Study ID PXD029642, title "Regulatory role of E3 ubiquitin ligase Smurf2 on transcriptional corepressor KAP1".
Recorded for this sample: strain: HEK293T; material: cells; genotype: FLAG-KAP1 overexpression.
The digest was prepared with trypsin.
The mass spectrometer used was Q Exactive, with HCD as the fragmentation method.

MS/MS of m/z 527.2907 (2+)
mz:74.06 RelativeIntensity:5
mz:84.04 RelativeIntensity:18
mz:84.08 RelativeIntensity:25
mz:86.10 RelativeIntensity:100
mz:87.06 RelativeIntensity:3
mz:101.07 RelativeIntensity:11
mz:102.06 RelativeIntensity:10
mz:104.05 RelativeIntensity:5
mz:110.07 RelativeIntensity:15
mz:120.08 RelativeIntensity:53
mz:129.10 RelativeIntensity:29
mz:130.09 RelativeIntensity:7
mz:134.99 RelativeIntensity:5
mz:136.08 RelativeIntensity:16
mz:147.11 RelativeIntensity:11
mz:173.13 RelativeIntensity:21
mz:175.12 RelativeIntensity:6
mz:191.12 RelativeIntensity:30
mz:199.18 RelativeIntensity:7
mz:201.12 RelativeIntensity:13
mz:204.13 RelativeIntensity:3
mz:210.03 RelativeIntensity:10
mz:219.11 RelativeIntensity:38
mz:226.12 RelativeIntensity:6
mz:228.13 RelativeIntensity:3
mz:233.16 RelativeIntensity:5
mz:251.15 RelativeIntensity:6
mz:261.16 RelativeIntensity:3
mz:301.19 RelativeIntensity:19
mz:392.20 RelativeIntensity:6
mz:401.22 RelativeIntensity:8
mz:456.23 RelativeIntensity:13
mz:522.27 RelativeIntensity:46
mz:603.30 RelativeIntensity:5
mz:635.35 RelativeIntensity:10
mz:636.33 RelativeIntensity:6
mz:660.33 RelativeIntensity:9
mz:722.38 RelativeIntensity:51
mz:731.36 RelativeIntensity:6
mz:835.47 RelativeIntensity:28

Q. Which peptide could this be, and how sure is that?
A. AFISLPSYR
Match probability: 0.99

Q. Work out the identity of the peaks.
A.
* 86.10 = imm L/I
* 120.08 = imm F
* 136.08 = imm Y
* 173.13 = internal-IS-CO
* 175.12 = y(1)+
* 191.12 = a(2)+
* 201.12 = internal-IS
* 219.11 = b(2)+
* 401.22 = b(4)-H2O+
* 522.27 = y(4)+
* 635.35 = y(5)+
* 722.38 = y(6)+
* 835.47 = y(7)+